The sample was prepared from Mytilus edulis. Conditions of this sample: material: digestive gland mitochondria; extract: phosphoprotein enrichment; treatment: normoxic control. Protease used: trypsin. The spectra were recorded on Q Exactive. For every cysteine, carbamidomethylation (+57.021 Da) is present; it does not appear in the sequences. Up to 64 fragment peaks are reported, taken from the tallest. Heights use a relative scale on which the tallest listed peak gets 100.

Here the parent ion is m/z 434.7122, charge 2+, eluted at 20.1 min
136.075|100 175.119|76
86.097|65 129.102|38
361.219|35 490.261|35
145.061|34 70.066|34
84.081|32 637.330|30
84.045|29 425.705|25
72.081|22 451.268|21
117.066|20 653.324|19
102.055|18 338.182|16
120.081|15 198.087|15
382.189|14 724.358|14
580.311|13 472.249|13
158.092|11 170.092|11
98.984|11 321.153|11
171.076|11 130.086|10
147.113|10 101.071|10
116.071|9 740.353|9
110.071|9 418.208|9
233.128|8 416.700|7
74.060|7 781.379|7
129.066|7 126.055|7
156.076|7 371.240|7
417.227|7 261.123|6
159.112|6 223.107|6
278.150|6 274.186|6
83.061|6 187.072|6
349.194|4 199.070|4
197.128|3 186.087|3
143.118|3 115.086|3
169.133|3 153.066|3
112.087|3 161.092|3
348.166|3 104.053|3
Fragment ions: 175.119 [y1 +R]; 338.182 [y2 +Y]; 451.268 [y3 +I]; 580.311 [y4 +E]; 637.330 [y5 +G]; 724.358 [y6 +S]; 781.379 [y7 +G]; 145.061 [b2 +SG]; 158.092 [y1-NH3]; 321.153 [y2-NH3]; 382.189 [y7-H2O++]; 117.066 [a2]; 425.705 [parent-H2O++]; 187.072 [internal GE]; 84.045 [immonium E-H2O]; 86.097 [immonium L/I]; 102.055 [immonium E]; 112.087 [immonium R-NH3]; 136.075 [immonium Y]
Best candidate: SGSGEIYR (0.99)
Chemical formula: C36H57N11O14
Error: +1.4 ppm
Intensity explained: 51%
Backbone bonds with an ion: 7 of 7
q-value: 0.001
Protein: Peroxisomal multifunctional enzyme type 2 (MEDL_66779, A0A8S3VDI8)
Organism: Mytilus edulis
Observed mass: 867.410 Da